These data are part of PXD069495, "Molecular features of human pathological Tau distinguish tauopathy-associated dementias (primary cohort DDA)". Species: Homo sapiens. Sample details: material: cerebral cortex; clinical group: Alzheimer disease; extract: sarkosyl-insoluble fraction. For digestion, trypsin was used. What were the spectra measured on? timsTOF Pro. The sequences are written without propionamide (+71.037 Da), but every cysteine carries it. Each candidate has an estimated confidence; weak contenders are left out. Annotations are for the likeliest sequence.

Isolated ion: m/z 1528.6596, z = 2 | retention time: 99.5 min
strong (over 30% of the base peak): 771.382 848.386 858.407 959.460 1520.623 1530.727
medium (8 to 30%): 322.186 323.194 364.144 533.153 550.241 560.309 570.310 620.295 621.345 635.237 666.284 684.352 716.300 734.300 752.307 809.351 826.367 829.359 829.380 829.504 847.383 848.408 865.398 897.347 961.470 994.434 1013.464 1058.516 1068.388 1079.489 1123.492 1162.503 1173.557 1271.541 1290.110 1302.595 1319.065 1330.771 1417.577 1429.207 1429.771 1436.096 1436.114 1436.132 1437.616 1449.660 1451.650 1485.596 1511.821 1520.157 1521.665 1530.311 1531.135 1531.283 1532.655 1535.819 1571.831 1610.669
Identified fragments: 322.186: y2 | 570.310: y4 | 684.352: y5 | 771.382: y6 | 858.407: y7 | 959.460: y8 | 1058.516: y9 | 1173.557: y10 | 1302.595: y11 | 1449.660: y12 | 550.241: b5 | 752.307: b7 | 865.398: b8 | 734.300: b7-H2O | 847.383: b8-H2O | 994.434: b9-H2O | 1123.492: b10-H2O | 1520.157: precursor-NH3++
Proposed sequence: SVSFEDSLFEECYFEDVTSSNTFFR
Probability correct: 99%
Modified residues: only the fixed ones
Chemical formula: C137H190N30O48S
Theoretical neutral mass: 3055.3069 Da
Share of listed intensity explained: 33%
Backbone bonds with an ion: 13 of 24
Measured neutral mass: 3055.305 Da